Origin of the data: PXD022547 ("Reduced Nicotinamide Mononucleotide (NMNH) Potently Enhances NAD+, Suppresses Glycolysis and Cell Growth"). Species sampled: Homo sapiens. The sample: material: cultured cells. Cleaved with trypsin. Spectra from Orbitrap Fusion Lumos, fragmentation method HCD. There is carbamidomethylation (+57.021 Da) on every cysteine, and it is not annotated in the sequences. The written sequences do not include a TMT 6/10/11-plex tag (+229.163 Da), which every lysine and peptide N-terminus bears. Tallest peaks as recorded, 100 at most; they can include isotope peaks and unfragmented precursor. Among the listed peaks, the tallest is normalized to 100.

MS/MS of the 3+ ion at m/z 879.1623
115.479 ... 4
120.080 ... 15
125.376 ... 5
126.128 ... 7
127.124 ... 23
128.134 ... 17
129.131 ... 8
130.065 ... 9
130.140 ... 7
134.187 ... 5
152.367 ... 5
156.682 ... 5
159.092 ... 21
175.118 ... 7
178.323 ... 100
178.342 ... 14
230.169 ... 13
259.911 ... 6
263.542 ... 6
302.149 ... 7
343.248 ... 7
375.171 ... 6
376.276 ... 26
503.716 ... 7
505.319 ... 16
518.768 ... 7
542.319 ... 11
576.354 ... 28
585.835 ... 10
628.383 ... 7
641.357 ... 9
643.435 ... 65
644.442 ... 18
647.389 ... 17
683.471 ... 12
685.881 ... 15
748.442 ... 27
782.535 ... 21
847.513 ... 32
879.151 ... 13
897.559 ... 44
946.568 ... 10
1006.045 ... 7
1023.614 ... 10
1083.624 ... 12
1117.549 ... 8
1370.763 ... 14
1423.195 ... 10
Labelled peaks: Imm-F at 120.08, tag reporter at 126.13, tag reporter at 127.12, tag reporter at 128.13, tag reporter at 129.13, tag reporter at 130.14, Imm-W at 159.09, tag ion at 230.17, b1 at 343.25, y1 at 376.28, y2 at 505.32, y3 at 576.35, y4 at 647.39, b4 at 683.47, y5 at 748.44, b5 at 782.54, y6 at 847.51, b6 at 897.56, y7 at 946.57, b7 at 1083.62, b10 at 1370.76
ID: LINLVDWSEAFATVVTAAEK (very high)
Modifications: only the fixed ones
Error: -0.9 ppm
Intensity explained: 50%
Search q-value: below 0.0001
From protein: Origin recognition complex subunit 3 (ORC3, Q9UBD5)
Position in protein: 642-661
Taxon: Homo sapiens
Residues the ladder does not order: I2-L4, S8-A10, F11-T13